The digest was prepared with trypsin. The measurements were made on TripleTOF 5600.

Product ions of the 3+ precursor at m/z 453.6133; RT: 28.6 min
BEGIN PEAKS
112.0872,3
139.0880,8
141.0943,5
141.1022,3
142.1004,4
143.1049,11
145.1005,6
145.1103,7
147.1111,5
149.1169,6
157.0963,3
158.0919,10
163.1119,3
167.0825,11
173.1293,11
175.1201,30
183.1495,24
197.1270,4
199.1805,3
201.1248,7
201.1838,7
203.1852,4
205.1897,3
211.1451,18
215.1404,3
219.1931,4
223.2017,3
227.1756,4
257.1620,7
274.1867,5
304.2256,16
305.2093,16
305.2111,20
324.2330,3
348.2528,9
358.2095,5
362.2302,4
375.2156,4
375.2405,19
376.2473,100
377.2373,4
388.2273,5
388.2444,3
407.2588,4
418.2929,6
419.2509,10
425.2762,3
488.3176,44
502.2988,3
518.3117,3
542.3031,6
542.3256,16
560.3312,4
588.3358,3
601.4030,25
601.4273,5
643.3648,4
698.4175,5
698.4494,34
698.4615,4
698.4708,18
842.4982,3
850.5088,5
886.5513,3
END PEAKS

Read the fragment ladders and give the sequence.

For precursor m/z 453.6133 and charge 3+: neutral mass 1357.818 Da.

Starting from water plus a proton (19.018), the y series reads from the C-terminus:
y1 175.1201: +156.1023 = R
y2 274.1867: +99.0666 = V
y3 375.2405: +101.0538 = T
y4 488.3176: +113.0771 = L/I
y5 601.4030: +113.0854 = L/I
y6 698.4615: +97.0585 = P
y8 886.5513: +188.0898 = maybe S + T; order not shown
Last y ion to MH+: 472.27 = a gap, not read here

b series | from N-terminus | start H+ (1.007):
b1 376.2473: +375.2400 = A with the terminal +304.21
b3 560.3312: +184.0839 = maybe P + S; order not shown

Given the precursor mass, the b ion at 376.2473 and the y ion at 886.5513 break bonds that are 97.03 apart: P
Given the precursor mass, the b ion at 560.3312 and the y ion at 886.5513 break bonds that are 87.05 apart: S
Given the precursor mass, the b ion at 560.3312 and the y ion at 698.4615 break bonds that are 101.04 apart: T

Match: (+304.21)-APSTPLLTVR, calculated mass 1357.824 Da. Caveat: nothing in these steps tells L from I.

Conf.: very strong
Assignments:
- b1, 376.2473
- y4, 488.3176
- y1, 175.1201
- y5, 601.4030
- PL-CO internal, 183.1495
- tag ion, 305.2111
- y3, 375.2405
- PL internal, 211.1451
- b3-H2O, 542.3256
- TV-CO internal, 173.1293
- y1-NH3, 158.0919
- a1, 348.2528
- y2-NH3, 257.1620
- TV internal, 201.1248
- y2, 274.1867
- y3-NH3, 358.2095
- b4-H2O, 643.3648
- b3, 560.3312
- LT-H2O internal, 197.1270
- LL internal, 227.1756
- y6, 698.4615
- TPLL internal, 425.2762
- immonium R-NH3, 112.0872
- LT internal, 215.1404
- LL-CO internal, 199.1805
- y8, 886.5513